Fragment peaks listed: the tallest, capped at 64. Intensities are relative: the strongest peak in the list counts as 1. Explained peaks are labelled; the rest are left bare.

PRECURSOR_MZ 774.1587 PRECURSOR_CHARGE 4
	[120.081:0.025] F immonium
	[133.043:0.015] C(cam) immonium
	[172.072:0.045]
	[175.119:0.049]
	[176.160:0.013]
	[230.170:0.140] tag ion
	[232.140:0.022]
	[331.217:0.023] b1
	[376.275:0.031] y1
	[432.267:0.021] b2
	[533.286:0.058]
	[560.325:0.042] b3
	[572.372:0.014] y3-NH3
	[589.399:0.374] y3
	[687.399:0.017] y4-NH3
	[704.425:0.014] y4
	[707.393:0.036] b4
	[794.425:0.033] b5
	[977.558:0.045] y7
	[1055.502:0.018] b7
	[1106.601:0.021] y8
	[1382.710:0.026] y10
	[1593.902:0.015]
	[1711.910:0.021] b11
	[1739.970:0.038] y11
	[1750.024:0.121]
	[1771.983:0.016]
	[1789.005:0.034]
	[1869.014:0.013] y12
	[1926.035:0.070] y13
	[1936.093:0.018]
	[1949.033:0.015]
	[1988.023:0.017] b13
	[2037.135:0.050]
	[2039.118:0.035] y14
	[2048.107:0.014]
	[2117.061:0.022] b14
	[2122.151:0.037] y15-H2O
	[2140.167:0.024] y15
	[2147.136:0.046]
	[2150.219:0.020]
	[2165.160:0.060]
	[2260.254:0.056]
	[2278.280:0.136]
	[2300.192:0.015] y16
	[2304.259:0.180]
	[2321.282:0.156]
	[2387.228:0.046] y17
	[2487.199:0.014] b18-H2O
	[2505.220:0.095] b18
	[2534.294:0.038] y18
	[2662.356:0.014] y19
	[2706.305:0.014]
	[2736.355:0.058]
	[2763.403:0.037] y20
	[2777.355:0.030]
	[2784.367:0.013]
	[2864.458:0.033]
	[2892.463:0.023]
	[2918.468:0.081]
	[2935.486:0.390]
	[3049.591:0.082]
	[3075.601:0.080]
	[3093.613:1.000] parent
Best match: [TMT6plex]-TTQFSC[Carbamidomethyl]TLGEK[TMT6plex]FEETTADGRK[TMT6plex]
ID confidence: 0.99
Modifications: a TMT 6/10/11-plex tag on the N-terminus, carbamidomethylation on C6, a TMT 6/10/11-plex tag on K11 and a TMT 6/10/11-plex tag on K21; Elemental formula: C125[13C]12H220N31[15N]3O44S; Theoretical neutral mass: 3092.6057 Da; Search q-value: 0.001; Source protein: Fatty acid-binding protein 5 (FABP5, Q01469); Protein positions: 62-82; Measured neutral mass: 3092.606 Da; Order taken from the database: F12-E13, T15-A17, G19-R20

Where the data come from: The sample analysed here came from Homo sapiens. Conditions of this sample: material: esophageal biopsy; multiplexed: Barrett's esophagus, paired adjacent normal and non-Barrett's control biopsies. Digestion enzyme: trypsin. Instrument | Q Exactive HF-X. These are deconvoluted peaks, so an ion of higher charge, the precursor included, can appear at its 1+ m/z.